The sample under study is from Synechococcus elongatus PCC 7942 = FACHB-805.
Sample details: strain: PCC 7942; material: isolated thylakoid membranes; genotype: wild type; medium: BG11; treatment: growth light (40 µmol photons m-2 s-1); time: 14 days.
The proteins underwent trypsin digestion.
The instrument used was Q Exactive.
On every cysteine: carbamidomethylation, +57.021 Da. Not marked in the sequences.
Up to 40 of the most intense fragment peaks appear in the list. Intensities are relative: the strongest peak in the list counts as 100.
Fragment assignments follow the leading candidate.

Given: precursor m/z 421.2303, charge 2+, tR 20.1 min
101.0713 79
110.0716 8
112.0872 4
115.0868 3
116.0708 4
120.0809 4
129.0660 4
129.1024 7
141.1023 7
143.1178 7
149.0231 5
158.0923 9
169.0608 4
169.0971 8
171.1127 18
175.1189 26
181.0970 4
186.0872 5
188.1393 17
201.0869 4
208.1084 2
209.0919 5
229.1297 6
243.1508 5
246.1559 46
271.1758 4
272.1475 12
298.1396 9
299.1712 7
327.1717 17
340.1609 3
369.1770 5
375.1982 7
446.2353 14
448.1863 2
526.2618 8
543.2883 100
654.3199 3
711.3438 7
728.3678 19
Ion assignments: 175.1189 y1, 246.1559 y2, 375.1982 y3, 446.2353 y4, 543.2883 y5, 272.1475 y5++, 728.3678 y7, 171.1127 b2, 299.1712 b3, 158.0923 y1-NH3, 229.1297 y2-NH3, 526.2618 y5-NH3, 654.3199 y6-NH3, 327.1717 y6-H2O++, 711.3438 y7-NH3, 143.1178 a2, 271.1758 a3, 141.1023 internal-PA-CO, 169.0971 internal-PA, 186.0872 internal-GQ, 201.0869 internal-AE, 298.1396 internal-PAE, 369.1770 internal-PAEA, 101.0713 immonium Q, 112.0872 immonium R-NH3
ID: LGQPAEAR
Confidence: near certain
Molecular formula: C35H60N12O12 | Calculated mass: 840.4454 Da | Explained intensity: 85% | Bonds covered: 7 of 7 | Precursor neutral mass: 840.446 Da | Residues the ladder does not order: none